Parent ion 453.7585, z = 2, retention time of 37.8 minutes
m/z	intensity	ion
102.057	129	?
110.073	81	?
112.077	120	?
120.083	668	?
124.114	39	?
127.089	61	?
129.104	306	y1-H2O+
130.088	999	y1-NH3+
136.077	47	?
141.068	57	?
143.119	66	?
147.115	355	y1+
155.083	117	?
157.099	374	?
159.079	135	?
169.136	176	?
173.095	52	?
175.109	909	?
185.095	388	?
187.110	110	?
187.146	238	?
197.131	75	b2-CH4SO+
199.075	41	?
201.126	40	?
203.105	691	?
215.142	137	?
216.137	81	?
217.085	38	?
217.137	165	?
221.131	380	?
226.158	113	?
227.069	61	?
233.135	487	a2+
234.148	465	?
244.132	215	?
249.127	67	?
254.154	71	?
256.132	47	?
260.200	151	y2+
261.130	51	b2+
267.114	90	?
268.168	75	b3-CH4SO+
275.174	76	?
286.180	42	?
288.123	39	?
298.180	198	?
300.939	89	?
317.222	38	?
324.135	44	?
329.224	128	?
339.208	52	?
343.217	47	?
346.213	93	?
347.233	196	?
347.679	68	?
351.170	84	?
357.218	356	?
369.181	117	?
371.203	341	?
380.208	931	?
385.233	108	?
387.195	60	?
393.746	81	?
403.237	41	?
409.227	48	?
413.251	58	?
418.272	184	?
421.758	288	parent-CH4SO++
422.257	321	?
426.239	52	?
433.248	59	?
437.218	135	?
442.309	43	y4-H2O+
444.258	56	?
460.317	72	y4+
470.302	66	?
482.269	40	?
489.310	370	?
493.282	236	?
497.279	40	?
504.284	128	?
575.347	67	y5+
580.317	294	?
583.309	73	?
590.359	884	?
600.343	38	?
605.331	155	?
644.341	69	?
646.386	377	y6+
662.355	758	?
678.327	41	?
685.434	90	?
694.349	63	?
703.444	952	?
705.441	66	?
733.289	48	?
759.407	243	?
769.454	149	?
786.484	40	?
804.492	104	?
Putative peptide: M[+15.9949]IADTVLK (fairly confident)
PTMs: oxidation on M1 | Precursor mass error: +14.6 ppm | Protein: Large ribosomal subunit protein uL1 (rplA, A0ABP2BBC7) | Location: 192-199 | Protein's organism: Leuconostoc gasicomitatum | Residues the ladder does not order: M1-I2, T5-V6
Apparently also in the isolation window: TTLTAAISK/2 at m/z 453.27, with b2+ 203.105, y2+ 234.148, y3+ 347.233, y4+ 418.272, y5+ 489.310, y6+ 590.359, y7+ 703.444, y8+ 804.492

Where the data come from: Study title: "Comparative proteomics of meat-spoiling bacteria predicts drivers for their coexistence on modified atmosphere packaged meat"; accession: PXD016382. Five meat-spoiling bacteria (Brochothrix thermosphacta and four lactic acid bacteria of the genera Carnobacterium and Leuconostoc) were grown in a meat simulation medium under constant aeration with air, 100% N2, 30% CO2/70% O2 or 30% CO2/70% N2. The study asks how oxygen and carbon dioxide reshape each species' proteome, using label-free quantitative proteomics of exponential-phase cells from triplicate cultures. Cells lysed in 8 M urea by bead beating, reduced (DTT), alkylated (chloroacetamide), trypsin digested, desalted; nanoLC C18 50 min gradient on Q Exactive HF-X, DDA, HCD, positive mode, label-free quantification. Sample details: material: bacterial cells; medium: meat simulation medium; time: exponential growth phase. The protein sample was treated with trypsin for digestion. Fragmentation by HCD; spectra measured on Q Exactive HF-X.